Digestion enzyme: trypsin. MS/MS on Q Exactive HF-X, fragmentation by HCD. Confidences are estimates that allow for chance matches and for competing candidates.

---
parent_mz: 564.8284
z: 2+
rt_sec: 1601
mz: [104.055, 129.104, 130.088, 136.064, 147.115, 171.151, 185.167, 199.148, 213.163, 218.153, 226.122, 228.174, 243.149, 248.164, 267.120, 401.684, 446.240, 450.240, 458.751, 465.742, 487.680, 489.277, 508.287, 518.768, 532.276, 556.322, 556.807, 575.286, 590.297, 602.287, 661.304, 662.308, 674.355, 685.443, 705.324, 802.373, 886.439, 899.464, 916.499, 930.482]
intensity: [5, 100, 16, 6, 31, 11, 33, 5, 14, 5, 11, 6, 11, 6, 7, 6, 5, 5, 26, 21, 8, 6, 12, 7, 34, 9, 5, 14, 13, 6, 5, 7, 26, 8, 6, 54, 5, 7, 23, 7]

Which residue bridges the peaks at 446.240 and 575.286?
With a residue mass of 129.043, glutamate (E) matches the gap of 129.046.

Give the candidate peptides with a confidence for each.
LVNKVENNAK
ID confidence: confident, 99%

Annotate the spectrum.
129.104 -> y1-H2O, 130.088 -> y1-NH3, 147.115 -> y1, 185.167 -> a2, 213.163 -> b2, 218.153 -> y2, 446.240 -> y4, 450.240 -> y8-NH3++, 458.751 -> y8++, 508.287 -> y9++, 556.322 -> precursor-NH3++, 575.286 -> y5, 674.355 -> y6, 899.464 -> y8-NH3, 916.499 -> y8

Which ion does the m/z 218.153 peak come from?
m/z 218.153 represents y2, namely the last 2 residues (AK), charge 1+.

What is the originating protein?
Transcription termination/antitermination protein NusA (nusA, A0AB35FXI8, Leuconostoc gelidum), residues 184 to 193 (other genes whose proteins hold it: 1).